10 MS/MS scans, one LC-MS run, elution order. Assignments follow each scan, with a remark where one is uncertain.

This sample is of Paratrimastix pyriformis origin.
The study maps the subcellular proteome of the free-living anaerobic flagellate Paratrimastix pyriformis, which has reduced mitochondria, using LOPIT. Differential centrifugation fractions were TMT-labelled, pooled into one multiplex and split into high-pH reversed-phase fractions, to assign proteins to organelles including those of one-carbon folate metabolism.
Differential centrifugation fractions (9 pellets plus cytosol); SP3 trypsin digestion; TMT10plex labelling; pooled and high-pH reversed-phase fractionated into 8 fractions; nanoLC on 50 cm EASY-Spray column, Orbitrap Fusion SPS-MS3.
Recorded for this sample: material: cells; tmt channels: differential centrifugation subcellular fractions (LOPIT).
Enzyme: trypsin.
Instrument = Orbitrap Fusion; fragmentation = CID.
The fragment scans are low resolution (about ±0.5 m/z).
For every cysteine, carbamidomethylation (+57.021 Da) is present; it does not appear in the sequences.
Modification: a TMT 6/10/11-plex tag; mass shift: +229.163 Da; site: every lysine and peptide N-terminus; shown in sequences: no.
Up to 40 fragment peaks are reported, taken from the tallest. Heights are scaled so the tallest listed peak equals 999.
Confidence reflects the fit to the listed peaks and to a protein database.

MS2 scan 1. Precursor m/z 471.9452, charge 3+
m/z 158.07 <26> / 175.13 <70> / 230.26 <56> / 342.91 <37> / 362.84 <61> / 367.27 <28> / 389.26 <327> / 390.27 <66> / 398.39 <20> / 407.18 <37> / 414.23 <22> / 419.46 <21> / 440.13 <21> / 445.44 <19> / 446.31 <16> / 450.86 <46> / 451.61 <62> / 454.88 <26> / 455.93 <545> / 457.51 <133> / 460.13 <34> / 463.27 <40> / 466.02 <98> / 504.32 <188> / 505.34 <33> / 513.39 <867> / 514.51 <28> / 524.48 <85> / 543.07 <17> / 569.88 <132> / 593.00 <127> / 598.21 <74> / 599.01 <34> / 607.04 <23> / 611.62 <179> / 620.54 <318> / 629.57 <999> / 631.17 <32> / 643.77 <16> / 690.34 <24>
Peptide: HKADDLTR
Match confidence: probable
Molecular formula: C55[13C]8H106N16[15N]2O18; Theoretical neutral mass: 1412.8142 Da; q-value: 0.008
What each peak is: [(158.07, "y(1)-NH3"), (175.13, "y(1)"), (367.27, "b(1)"), (389.26, "y(3)"), (390.27, "y(3) M+1"), (455.93, "b(4)++"), (466.02, "parent-H2O+++"), (504.32, "y(4)"), (505.34, "y(4) M+1"), (513.39, "b(5)++"), (524.48, "y(7)++"), (569.88, "b(6)++"), (611.62, "b(7)-H2O++"), (620.54, "b(7)++"), (690.34, "y(6)")]

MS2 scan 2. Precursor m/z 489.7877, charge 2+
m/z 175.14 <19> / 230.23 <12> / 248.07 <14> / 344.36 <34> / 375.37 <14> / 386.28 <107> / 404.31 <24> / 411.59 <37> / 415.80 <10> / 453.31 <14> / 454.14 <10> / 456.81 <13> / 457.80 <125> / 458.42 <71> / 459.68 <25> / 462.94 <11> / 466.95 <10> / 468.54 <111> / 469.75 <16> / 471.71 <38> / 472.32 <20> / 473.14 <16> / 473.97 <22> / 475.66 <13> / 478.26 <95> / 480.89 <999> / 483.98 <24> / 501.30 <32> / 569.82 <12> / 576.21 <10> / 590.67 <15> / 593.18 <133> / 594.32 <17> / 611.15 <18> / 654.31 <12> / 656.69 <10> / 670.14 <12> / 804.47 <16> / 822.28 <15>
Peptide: no reliable match

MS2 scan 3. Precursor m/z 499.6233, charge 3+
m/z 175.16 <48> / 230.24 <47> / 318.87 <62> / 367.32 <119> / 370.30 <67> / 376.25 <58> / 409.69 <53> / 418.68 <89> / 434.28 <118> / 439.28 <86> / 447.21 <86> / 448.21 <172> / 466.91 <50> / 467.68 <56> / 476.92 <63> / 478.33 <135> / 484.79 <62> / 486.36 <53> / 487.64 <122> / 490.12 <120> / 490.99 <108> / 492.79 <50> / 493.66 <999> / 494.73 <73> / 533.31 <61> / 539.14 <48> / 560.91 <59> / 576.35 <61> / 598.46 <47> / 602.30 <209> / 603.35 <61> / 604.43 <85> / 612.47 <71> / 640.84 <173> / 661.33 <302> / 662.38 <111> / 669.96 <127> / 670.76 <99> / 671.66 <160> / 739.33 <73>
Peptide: GVFAGPHTVQVR
Match confidence: probable
Molecular formula: C65[13C]4H110N19[15N]O17; Theoretical neutral mass: 1495.8462 Da; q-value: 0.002
What each peak is: [(175.16, "y(1)"), (370.30, "y(6)++"), (418.68, "y(7)++"), (439.28, "b(7)-H2O++"), (447.21, "y(8)++"), (448.21, "b(7)++"), (493.66, "parent-H2O+++"), (533.31, "b(3)"), (602.30, "y(5)"), (603.35, "y(5) M+1"), (604.43, "b(4)"), (612.47, "b(10)++"), (661.33, "b(5)"), (662.38, "b(5) M+1"), (739.33, "y(6)")]

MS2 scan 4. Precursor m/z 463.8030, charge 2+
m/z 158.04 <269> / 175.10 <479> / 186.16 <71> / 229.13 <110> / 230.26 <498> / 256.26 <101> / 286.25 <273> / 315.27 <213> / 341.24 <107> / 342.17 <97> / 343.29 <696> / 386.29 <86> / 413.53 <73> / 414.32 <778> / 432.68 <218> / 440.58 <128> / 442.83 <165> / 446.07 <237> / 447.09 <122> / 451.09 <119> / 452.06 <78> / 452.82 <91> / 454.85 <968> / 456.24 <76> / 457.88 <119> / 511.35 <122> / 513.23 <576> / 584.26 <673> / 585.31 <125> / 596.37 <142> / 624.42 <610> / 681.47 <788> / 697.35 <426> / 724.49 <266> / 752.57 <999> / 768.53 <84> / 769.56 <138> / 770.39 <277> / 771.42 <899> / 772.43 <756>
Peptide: LAPLGAR
Match confidence: probable
Molecular formula: C39[13C]4H76N11[15N]O10; Theoretical neutral mass: 925.5912 Da; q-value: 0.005
What each peak is: [(158.04, "y(1)-NH3"), (175.10, "y(1)"), (229.13, "y(2)-NH3"), (286.25, "y(3)-NH3"), (315.27, "a(1)"), (343.29, "b(1)"), (386.29, "a(2)"), (414.32, "b(2)"), (454.85, "parent-H2O++"), (511.35, "b(3)"), (513.23, "y(5)"), (584.26, "y(6)"), (585.31, "y(6) M+1"), (624.42, "b(4)"), (681.47, "b(5)"), (724.49, "a(6)"), (752.57, "b(6)")]

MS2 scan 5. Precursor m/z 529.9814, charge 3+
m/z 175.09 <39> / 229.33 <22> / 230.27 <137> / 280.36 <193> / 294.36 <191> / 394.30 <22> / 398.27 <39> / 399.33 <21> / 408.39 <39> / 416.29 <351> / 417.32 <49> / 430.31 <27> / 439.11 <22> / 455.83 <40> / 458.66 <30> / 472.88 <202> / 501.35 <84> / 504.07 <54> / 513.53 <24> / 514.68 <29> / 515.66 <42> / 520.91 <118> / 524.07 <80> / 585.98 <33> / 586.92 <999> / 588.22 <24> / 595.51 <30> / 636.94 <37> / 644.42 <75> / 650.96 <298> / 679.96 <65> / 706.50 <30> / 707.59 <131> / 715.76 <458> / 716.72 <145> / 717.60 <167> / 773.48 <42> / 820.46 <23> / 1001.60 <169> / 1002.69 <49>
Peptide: KPMELDQLR
Match confidence: probable
Molecular formula: C64[13C]8H124N16[15N]2O19S; Theoretical neutral mass: 1586.9220 Da; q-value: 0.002
What each peak is: [(175.09, "y(1)"), (294.36, "b(1)++"), (398.27, "y(3)-H2O"), (408.39, "b(3)++"), (416.29, "y(3)"), (417.32, "y(3) M+1"), (472.88, "b(4)++"), (501.35, "y(8)++"), (524.07, "parent-H2O+++"), (586.92, "b(6)++"), (644.42, "y(5)"), (650.96, "b(7)++"), (707.59, "b(8)++"), (773.48, "y(6)"), (1001.60, "y(8)"), (1002.69, "y(8) M+1")]

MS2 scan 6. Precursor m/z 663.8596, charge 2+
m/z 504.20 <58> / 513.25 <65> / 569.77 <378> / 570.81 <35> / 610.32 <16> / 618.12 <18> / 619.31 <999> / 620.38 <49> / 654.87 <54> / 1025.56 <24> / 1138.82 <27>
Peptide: YQSSTASALVA
Match confidence: uncertain
What each peak is: [(504.20, "b(2)-NH3"), (513.25, "y(6)-H2O"), (654.87, "parent-H2O++"), (1025.56, "b(8)"), (1138.82, "b(9)")]

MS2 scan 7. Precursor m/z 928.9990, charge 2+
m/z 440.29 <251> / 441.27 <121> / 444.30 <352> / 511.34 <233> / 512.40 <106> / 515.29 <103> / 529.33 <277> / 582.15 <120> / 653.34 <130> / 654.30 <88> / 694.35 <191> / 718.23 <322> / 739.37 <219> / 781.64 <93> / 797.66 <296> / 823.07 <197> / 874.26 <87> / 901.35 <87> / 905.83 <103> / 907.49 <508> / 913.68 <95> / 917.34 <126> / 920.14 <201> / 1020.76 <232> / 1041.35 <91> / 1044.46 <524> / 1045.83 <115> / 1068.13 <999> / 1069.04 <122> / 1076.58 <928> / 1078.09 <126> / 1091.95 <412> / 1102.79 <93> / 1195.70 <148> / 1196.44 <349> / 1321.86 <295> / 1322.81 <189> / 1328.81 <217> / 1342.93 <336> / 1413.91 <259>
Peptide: VDAPSGTLGEGDLLAGR
Match confidence: uncertain
What each peak is: [(444.30, "b(2)"), (511.34, "y(5)-H2O"), (512.40, "y(5)-H2O M+1"), (515.29, "b(3)"), (529.33, "y(5)"), (920.14, "parent-H2O++"), (1195.70, "b(11)-H2O"), (1328.81, "b(12)"), (1342.93, "y(14)"), (1413.91, "y(15)")]

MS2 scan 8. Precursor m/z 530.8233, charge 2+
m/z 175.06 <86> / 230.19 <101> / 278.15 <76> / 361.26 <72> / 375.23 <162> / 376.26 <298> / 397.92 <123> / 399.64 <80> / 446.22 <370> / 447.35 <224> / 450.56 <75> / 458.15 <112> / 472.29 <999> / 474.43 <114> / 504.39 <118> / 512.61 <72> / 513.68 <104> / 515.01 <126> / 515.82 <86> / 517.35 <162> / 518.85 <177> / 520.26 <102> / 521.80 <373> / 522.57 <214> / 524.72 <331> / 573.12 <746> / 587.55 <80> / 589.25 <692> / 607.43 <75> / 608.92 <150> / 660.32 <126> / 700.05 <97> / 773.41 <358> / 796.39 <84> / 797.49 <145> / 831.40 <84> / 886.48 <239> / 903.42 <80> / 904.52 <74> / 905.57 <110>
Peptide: MLDALLR
Match confidence: probable
Molecular formula: C44[13C]4H86N11[15N]O12S; Theoretical neutral mass: 1059.6313 Da; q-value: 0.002
What each peak is: [(175.06, "y(1)"), (361.26, "b(1)"), (446.22, "a(2)"), (472.29, "y(4)"), (521.80, "parent-H2O++"), (589.25, "b(3)"), (660.32, "b(4)"), (773.41, "b(5)"), (886.48, "b(6)")]

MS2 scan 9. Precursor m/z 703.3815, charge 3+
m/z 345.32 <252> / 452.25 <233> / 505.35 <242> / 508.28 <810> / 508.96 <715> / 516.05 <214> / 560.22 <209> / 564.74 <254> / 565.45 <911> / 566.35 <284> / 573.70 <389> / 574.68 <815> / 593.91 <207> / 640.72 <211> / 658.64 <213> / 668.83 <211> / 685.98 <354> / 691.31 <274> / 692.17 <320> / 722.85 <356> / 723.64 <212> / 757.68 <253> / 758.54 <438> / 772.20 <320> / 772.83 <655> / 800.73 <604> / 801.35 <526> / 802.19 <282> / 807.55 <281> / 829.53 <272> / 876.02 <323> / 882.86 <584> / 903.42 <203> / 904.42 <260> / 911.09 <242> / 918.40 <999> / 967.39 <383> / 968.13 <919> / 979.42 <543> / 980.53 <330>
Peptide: VASEMGVLLGEEVGYAVR
Match confidence: probable
Molecular formula: C90[13C]4H155N22[15N]O29S; Theoretical neutral mass: 2107.1186 Da; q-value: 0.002
What each peak is: [(345.32, "y(3)"), (508.28, "y(4)"), (565.45, "b(9)++ or y(5)"), (593.91, "b(10)++"), (658.64, "b(11)++"), (722.85, "b(12)++"), (772.83, "b(13)++"), (800.73, "b(14)++"), (882.86, "b(15)++"), (903.42, "b(7)"), (904.42, "y(8)-H2O"), (918.40, "b(16)++"), (967.39, "b(17)++"), (979.42, "y(9)"), (980.53, "y(9) M+1")]

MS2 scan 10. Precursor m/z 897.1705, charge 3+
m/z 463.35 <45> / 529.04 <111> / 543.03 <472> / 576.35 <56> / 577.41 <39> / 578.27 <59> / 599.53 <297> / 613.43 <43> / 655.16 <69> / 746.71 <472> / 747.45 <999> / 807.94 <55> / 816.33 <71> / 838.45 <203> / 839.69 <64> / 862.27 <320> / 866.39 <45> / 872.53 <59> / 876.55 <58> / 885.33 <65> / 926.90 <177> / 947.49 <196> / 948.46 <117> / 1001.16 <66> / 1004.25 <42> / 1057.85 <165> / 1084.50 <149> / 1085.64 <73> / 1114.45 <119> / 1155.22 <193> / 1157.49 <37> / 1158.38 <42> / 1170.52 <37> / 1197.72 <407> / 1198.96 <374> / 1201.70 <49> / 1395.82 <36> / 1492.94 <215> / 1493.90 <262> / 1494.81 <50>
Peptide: LGELSFAHIPPTPFDPALALPTR
Match confidence: probable
Molecular formula: C124[13C]4H198N29[15N]O33; Theoretical neutral mass: 2688.4842 Da; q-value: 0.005
What each peak is: [(529.04, "b(3)"), (543.03, "b(8)++"), (599.53, "y(11)++ or b(9)++"), (746.71, "y(14)++ or b(12)++"), (838.45, "y(8)"), (876.55, "b(6)"), (926.90, "b(15)++"), (947.49, "b(7)"), (948.46, "b(7) M+1"), (1084.50, "b(8)"), (1085.64, "b(8) M+1"), (1197.72, "b(9) or y(11)"), (1395.82, "y(13)"), (1492.94, "y(14) or b(12)")]